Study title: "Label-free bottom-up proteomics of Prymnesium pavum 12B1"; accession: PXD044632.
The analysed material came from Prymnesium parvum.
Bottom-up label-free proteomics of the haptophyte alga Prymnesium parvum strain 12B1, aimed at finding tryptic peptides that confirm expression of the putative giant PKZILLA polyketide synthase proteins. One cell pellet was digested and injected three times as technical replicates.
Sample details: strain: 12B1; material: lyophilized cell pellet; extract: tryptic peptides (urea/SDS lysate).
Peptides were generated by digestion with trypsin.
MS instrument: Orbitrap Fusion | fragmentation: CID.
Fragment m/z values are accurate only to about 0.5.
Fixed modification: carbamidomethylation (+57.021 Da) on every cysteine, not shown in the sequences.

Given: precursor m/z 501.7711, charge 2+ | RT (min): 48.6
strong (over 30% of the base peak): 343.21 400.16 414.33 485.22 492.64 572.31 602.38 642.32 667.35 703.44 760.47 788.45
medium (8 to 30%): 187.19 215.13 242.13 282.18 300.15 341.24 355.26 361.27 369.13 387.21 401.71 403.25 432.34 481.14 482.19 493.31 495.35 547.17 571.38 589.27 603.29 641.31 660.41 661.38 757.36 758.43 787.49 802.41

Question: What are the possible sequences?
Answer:
1. LSVMSAAPAR: high, 99%

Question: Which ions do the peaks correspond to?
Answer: y3 343.21 | y4 414.33 | y5 485.22 | y6 572.31 | y7 703.44 | y8 802.41 | y8²⁺ 401.71 | b3 300.15 | b6 589.27 | b7 660.41 | b8 757.36 | b3-H2O 282.18 | b6-H2O 571.38 | b7-H2O 642.32 | a4 403.25 | prec-H2O²⁺ 492.64 | b8 M+1 758.43

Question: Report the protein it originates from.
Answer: cGMP-dependent protein kinase (AB1Y20_008845, A0AB34IRN6), residues 452 to 461.

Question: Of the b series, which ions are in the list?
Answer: b3, b6, b7 and b8.

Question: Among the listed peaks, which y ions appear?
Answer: y3, y4, y5, y6, y7 and y8.